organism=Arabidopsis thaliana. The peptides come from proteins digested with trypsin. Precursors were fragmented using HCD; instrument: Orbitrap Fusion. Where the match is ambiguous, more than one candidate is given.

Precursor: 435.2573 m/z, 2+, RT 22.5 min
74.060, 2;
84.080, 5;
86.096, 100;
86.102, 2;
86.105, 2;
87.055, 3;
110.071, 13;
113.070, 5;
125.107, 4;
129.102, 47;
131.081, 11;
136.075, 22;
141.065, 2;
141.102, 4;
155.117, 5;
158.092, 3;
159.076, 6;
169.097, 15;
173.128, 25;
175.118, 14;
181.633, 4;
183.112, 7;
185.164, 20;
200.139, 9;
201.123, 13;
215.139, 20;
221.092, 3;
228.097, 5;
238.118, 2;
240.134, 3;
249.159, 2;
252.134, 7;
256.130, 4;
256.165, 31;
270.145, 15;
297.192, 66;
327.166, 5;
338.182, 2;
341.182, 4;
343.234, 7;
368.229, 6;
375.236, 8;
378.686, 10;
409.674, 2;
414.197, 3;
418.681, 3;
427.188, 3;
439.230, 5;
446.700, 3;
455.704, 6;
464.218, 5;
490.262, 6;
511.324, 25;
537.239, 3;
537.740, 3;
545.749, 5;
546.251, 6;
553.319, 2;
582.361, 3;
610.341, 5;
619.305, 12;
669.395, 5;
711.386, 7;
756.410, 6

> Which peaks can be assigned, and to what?
ion	m/z
y2 +PV	215.14
y3 +K	343.23
y5 +PA	511.32
y5^2+	256.17
y6 +A	582.36
y7 +S	669.40
b2 +LS	201.12
b2-H2O	183.11
b3-H2O	270.15
b4-H2O	341.18
a2	173.13
int. SAP-H2O	238.12
int. APA	240.13
int. SAP	256.13
int. PAK	297.19
int. SAPA	327.17
int. APAK	368.23
imm K-NH3	84.08
imm L/I	86.10

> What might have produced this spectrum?
LSSAPAKPV (98%)

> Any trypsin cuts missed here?
No.

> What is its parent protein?
Small ribosomal subunit protein eS6y (RPS6B, P51430), residues 239 to 247 (other genes whose proteins hold it: 1).

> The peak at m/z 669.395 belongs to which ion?
It is y7 at m/z 669.395: the last 7 residues (SAPAKPV), charge 1+.

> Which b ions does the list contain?
b2.